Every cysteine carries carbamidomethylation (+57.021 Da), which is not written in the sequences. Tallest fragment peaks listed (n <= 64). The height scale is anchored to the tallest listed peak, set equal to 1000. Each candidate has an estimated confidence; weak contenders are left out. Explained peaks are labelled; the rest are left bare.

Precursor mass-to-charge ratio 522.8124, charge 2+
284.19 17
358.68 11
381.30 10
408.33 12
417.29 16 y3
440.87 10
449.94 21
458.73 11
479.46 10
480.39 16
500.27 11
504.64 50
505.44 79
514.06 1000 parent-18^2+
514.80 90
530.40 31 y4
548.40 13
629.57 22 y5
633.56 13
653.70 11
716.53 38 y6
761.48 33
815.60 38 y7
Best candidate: QTVSVLNRK - confident
Modifications: none | Chemical formula: C44H81N15O14 | Cleavages seen: 5 of 8 | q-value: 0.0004 | Protein's organism: Staphylococcus aureus | Precursor neutral mass: 1043.610 Da | Stretches of unproven order: Q1-T2, N7-K9

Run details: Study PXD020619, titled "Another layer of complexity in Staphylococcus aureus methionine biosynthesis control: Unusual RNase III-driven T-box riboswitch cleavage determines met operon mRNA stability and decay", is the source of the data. The specimen is from Staphylococcus aureus subsp. aureus str. Newman. Peptides were generated by digestion with trypsin. Ion dissociation was performed by CID. Fragment m/z values are accurate only to about 0.5.